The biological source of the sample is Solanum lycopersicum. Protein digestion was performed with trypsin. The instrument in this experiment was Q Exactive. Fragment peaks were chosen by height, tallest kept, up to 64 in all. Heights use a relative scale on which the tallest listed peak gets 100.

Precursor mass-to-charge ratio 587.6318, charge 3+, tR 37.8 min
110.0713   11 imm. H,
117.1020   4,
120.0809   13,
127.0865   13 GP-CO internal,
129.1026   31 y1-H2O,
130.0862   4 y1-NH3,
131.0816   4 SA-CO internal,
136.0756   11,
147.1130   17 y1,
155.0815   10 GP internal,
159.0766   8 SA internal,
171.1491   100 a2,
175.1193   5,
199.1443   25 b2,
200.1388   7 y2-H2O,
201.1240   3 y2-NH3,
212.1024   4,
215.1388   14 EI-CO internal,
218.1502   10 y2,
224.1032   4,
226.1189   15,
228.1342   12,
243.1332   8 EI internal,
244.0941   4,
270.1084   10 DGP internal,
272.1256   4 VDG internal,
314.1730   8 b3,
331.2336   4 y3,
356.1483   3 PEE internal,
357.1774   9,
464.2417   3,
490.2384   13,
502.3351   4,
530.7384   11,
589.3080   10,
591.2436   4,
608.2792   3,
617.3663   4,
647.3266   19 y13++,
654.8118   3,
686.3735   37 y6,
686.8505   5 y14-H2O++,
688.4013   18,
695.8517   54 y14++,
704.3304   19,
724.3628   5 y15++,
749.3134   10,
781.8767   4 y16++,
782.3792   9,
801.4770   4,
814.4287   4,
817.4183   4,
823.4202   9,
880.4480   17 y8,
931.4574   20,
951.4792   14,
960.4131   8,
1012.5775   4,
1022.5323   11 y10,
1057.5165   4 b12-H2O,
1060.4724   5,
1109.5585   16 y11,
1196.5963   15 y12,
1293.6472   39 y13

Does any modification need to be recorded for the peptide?
No, there is none to report.

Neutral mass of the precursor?
The calculation (m/z − 1.00728) × 3 returns 1759.874 Da.

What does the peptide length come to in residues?
It contains 18 residues.

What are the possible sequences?
VVDGPPSSAAGHPEEIAK (near certain)

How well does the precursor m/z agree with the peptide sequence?
The computed m/z is 587.6320; the error is therefore -0.3 ppm.

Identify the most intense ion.
That peak, m/z 171.1491, is a2: the first 2 residues (VV), charge 1+, minus CO.

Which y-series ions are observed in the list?
y1, y2, y3, y6, y8, y10, y11, y12, y13, y14, y15 and y16.